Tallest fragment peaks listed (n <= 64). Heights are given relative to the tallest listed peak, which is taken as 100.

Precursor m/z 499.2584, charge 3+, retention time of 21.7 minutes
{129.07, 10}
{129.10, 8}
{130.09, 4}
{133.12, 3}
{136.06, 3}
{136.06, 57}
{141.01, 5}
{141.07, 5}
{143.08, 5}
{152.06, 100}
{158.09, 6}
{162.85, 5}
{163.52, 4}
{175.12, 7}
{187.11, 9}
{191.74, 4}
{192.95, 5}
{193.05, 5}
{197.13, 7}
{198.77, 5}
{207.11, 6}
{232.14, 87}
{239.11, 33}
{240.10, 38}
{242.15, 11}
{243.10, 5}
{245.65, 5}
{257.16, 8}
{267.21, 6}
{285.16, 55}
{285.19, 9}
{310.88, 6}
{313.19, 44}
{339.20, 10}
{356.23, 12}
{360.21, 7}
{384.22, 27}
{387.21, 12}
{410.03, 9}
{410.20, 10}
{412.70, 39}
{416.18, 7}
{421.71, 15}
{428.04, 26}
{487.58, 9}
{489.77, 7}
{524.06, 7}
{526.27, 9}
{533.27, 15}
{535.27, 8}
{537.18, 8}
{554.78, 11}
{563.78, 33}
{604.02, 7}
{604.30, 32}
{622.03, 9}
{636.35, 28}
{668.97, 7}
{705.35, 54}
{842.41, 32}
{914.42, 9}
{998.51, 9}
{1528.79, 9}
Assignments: 175.12 y1 | 232.14 y2 | 533.27 y5 | 604.30 y6 | 705.35 y7 | 842.41 y8 | 421.71 y8++ | 998.51 y10 | 535.27 y11++ | 563.78 y12++ | 158.09 y1-NH3 | 412.70 y8-H2O++ | 526.27 y11-H2O++ | 554.78 y12-H2O++ | 239.11 b2-H2O | 240.10 b2-NH3 | 410.20 b4-NH3 | 636.35 b7-H2O | 387.21 b8-H2O++ | 129.07 int GA | 187.11 int SV | 242.15 int QI | 285.16 int GAGV
Rank 1: QQIGAGVHTASVDGR (99%)
Mods: none
Theoretical neutral mass: 1494.7539 Da
Precursor mass error: -0.4 ppm
Explained intensity: 54%
Bonds covered: 9 of 14
Observed mass: 1494.753 Da

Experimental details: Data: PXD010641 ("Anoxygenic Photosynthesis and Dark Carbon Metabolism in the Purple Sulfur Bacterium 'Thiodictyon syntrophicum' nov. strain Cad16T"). The sample was sourced from Candidatus Thiodictyon syntrophicum str. Cad16. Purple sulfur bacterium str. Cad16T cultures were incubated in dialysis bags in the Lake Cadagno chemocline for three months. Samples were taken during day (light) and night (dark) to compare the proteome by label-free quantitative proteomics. Recorded for this sample: strain: Cad16T; genome: GCA_002813775.1; material: cells from in situ dialysis bag culture; medium: autotrophic Pfennig's medium II; setting: Lake Cadagno chemocline, in situ. The digest was prepared with trypsin. Peptides were fragmented with HCD and the spectra were recorded on Q Exactive.